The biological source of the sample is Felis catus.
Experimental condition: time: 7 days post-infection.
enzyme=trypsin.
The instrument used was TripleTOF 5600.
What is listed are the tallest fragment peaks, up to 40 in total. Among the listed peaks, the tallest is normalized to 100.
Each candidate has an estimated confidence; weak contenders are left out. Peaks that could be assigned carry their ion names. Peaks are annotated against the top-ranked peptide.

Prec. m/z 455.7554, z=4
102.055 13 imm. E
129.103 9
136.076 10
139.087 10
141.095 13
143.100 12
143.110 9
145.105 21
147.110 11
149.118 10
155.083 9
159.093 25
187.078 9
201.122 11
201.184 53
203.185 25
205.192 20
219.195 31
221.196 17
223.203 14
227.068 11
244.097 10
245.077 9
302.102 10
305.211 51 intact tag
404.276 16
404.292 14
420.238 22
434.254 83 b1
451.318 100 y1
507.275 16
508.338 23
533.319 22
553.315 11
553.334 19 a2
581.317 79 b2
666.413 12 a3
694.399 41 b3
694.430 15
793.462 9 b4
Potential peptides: {"[iTRAQ8plex]-EFLVAGGEDFK[iTRAQ8plex]": 0.99}
Modifications: an iTRAQ 8-plex tag on the N-terminus and an iTRAQ 8-plex tag on K11
Molecular formula: C70[13C]14H130N18[15N]2O24
Monoisotopic mass: 1818.9977 Da
Precursor mass error: -2.9 ppm
Cleavages seen: 5 of 10
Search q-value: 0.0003
Organism: Felis catus
Observed mass: 1818.992 Da
Stretches of unproven order: A5-F10